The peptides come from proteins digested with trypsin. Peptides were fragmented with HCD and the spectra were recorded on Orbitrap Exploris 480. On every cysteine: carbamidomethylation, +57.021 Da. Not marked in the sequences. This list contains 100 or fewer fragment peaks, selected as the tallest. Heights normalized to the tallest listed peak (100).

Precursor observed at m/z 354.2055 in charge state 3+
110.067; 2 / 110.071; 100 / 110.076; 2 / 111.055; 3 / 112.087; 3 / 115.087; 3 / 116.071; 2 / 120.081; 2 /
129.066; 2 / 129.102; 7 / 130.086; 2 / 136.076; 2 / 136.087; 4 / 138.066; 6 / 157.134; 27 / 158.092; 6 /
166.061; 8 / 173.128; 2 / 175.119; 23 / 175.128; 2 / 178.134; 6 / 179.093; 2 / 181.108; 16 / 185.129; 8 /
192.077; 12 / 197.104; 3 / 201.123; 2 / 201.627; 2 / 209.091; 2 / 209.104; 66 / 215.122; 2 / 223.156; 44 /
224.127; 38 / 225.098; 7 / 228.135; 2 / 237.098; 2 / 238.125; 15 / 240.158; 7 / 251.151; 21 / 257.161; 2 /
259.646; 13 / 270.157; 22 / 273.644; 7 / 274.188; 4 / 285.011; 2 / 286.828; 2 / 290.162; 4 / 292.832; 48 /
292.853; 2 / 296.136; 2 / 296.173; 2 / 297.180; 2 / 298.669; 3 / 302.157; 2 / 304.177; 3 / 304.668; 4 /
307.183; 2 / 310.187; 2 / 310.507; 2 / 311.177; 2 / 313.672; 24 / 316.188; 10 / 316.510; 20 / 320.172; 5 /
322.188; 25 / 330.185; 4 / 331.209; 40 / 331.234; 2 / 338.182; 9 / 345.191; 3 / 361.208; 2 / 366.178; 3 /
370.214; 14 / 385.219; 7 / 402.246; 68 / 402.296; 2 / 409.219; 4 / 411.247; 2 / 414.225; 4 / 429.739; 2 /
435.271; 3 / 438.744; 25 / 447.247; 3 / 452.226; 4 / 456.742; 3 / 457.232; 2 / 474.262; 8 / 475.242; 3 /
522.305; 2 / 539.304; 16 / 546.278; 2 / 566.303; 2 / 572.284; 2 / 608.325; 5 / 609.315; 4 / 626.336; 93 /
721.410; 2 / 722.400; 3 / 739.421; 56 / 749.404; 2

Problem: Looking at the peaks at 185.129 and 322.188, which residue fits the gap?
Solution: Subtraction gives 137.059, which matches the residue mass of histidine (H) (137.059).

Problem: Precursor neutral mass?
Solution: 1059.595 Da. Working: subtract the proton mass 1.00728 from the m/z, then multiply by 3.

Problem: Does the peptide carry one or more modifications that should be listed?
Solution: No, nothing to report.

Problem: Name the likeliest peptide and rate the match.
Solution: LAHISHAGVR (confidence 99%)

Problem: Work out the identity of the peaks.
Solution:
- 175.12: y1
- 274.19: y2
- 331.21: y3
- 402.25: y4
- 201.63: y4²⁺
- 539.30: y5
- 270.16: y5²⁺
- 626.34: y6
- 313.67: y6²⁺
- 739.42: y7
- 370.21: y7²⁺
- 438.74: y8²⁺
- 292.83: y8³⁺
- 474.26: y9²⁺
- 316.51: y9³⁺
- 185.13: b2
- 322.19: b3
- 435.27: b4
- 522.31: b5
- 330.19: b6²⁺
- 158.09: y1-NH3
- 257.16: y2-NH3
- 385.22: y4-NH3
- 608.33: y6-H2O
- 609.32: y6-NH3
- 304.67: y6-H2O²⁺
- 721.41: y7-H2O
- 722.40: y7-NH3
- 361.21: y7-H2O²⁺
- 429.74: y8-H2O²⁺
- 304.18: b3-H2O
- 157.13: a2
- 129.07: int. AG
- 173.13: int. IS-CO
- 181.11: int. AH-CO
- 197.10: int. SH-CO
- 201.12: int. IS
- 209.10: int. AH
- 223.16: int. HI-CO
- 225.10: int. SH
- 228.14: int. AGV
- 251.15: int. HI
- 296.14: int. SHA
- 320.17: int. HIS-H2O
- 338.18: int. HIS
- 409.22: int. AHIS
- 475.24: int. HISH
- 110.07: imm H
- 112.09: imm R-NH3